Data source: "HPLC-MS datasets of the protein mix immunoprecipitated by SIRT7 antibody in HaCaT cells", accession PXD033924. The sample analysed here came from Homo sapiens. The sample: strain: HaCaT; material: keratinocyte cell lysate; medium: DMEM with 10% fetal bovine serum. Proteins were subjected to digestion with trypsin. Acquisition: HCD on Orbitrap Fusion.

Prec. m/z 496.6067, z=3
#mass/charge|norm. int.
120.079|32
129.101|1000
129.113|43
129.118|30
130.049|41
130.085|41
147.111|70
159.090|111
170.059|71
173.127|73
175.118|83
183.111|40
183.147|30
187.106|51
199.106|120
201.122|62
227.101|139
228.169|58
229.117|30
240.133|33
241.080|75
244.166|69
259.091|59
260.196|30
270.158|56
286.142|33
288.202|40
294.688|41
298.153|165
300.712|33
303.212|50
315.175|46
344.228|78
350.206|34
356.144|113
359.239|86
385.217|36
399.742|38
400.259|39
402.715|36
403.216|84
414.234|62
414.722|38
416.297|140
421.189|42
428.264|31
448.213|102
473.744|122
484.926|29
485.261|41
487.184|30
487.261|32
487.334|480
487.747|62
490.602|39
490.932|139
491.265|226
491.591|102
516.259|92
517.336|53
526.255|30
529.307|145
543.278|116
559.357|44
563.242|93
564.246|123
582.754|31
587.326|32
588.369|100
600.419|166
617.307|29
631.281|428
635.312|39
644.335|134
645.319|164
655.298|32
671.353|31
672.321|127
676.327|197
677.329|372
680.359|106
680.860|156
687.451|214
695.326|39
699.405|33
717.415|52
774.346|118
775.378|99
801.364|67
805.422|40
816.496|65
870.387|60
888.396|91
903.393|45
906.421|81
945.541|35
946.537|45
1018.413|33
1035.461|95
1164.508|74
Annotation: 147.111 y1 | 303.212 y2 | 416.297 y3 | 487.334 y4 | 600.419 y5 | 300.712 y5²⁺ | 687.451 y6 | 344.228 y6²⁺ | 816.496 y7 | 945.541 y8 | 587.326 y10²⁺ | 680.359 y12²⁺ | 414.234 b4 | 543.278 b5 | 672.321 b6 | 801.364 b7 | 888.396 b8 | 671.353 b12²⁺ | 129.101 y1-H2O | 130.085 y1-NH3 | 399.742 y7-H2O²⁺ | 183.111 b2-NH3 | 199.106 b4-NH3²⁺ | 526.255 b5-NH3 | 655.298 b6-NH3 | 870.387 b8-H2O | 490.602 prec-H2O³⁺ | 490.932 prec-NH3³⁺ | 129.113 imm. R | 491.265 prec-NH3³⁺ M+1 | 680.860 y12²⁺ M+1
Top hit: KADVEEESLALRK 99%
PTMs: none; Monoisotopic mass: 1486.7991 Da; Error: -0.6 ppm; Explained intensity: 43%; Bond coverage: 11 of 12; Species: Homo sapiens; Observed mass: 1486.798 Da; Order not fixed by the main ion series: A2-D3
Probable co-eluting peptide: VKPEEMMDERPK [z=3] - 228.169 b2 | 244.166 y2 | 529.307 y4 | 644.335 y5 | 775.378 y6 | 906.421 y7 | 1035.461 y8 | 1164.508 y9